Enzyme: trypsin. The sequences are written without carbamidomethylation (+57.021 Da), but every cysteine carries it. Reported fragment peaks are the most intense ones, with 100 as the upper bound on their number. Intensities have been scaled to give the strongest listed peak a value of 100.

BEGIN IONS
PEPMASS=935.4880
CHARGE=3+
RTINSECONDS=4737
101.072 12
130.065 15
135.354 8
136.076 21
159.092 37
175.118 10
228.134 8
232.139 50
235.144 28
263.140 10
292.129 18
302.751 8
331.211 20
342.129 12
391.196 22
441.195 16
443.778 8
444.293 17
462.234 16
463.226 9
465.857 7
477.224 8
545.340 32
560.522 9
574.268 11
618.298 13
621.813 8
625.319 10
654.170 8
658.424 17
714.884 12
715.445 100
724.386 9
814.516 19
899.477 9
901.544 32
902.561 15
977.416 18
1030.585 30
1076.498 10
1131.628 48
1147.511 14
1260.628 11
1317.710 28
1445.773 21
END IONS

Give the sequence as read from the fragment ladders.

In neutral form, the 3+ precursor at m/z 935.4880 has a mass of 2803.442 Da.

From a start of water plus a proton (19.018), the y ions read from the C-terminal end:
y1 175.118: +156.100 = R
y2 232.139: +57.021 = G
y3 331.211: +99.072 = V
y4 444.293: +113.082 = L/I
y5 545.340: +101.047 = T
y6 658.424: +113.084 = L/I
y7 715.445: +57.021 = G
y8 814.516: +99.071 = V
y9 901.544: +87.028 = S
y10 1030.585: +129.041 = E
y11 1131.628: +101.043 = T
y12 1317.710: +186.082 = W
y13 1445.773: +128.063 = Q
Step from the last y ion to MH+: 1358.68 = a gap, not read here

Here is the b series, read from the N-terminus and starting from a proton (1.007):
b2 263.140: +262.133 = perhaps V + Y (order unknown)
b3 391.196: +128.056 = Q
b4 462.234: +71.038 = A
b(n) 977.416: +515.182 = a gap, not read here
b(n) 1076.498: +99.082 = V
b(n) 1260.628: +184.130 = perhaps A + L/I (order unknown)

The complement of y 1445.773 lies 99.06 from b 1260.628: V

Putting the steps together: [262.133]QA[515.182]V[184.130]VQWTESVGLTLVGR. This is not a full sequence. L is written for L/I.

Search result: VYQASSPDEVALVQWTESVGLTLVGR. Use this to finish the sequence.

262.133 Da is VY, whose residues add up to 262.132.
515.182 Da is SSPDE, whose residues add up to 515.186.
184.130 Da is AL, whose residues add up to 184.121.
Peptide mass: 2803.439 Da (calculated).

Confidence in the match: 0.99
Interpreted peaks:
  101.07 imm Q
  136.08 imm Y
  159.09 imm W
  175.12 y1
  228.13 internal-VQ
  232.14 y2
  235.14 a2
  263.14 b2
  292.13 internal-YQ
  331.21 y3
  342.13 internal-PDE
  391.20 b3
  441.20 internal-PDEV
  444.29 y4
  462.23 b4
  545.34 y5
  618.30 b6-18
  625.32 internal-PDEVAL
  658.42 y6
  714.88 y13-17^2
  715.45 y7
  814.52 y8
  901.54 y9
  977.42 b9
  1030.59 y10
  1076.50 b10
  1131.63 y11
  1147.51 b11
  1260.63 b12
  1317.71 y12
  1445.77 y13